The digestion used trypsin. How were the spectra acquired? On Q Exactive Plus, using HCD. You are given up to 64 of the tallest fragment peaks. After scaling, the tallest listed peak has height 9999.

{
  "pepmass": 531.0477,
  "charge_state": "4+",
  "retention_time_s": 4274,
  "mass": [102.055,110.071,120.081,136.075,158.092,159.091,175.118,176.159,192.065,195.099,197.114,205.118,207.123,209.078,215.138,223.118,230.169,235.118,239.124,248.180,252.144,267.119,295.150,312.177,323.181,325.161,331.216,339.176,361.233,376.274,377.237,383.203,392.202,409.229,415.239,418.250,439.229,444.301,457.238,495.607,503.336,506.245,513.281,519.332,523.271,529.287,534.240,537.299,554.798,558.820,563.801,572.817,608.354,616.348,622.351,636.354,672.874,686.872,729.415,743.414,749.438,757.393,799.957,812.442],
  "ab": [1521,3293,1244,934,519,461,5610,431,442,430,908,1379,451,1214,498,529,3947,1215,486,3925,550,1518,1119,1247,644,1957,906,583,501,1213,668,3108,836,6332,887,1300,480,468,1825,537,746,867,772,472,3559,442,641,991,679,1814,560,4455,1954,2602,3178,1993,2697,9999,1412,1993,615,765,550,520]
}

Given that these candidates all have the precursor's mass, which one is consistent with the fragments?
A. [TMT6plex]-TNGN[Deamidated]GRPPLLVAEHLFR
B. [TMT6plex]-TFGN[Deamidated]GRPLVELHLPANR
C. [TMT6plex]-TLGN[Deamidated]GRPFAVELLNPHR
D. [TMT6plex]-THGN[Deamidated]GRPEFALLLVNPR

The answer is C.

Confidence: 0.98
Marked peaks:
102.055,immonium E
110.071,immonium H
120.081,immonium F
158.092,y1-NH3
175.118,y1
205.118,y3^2
207.123,internal PH-CO
230.169,intact tag
235.118,internal PH
295.150,y2-NH3
312.177,y2
331.216,b1
392.202,y3-NH3
409.229,y3
415.239,b6^2
444.301,b2
506.245,y4-NH3
523.271,y4
537.299,b8^2
572.817,b9^2
616.348,b4
622.351,b10^2
636.354,y5
686.872,b11^2
743.414,b12^2
749.438,y6
799.957,b13^2
812.442,b6-NH3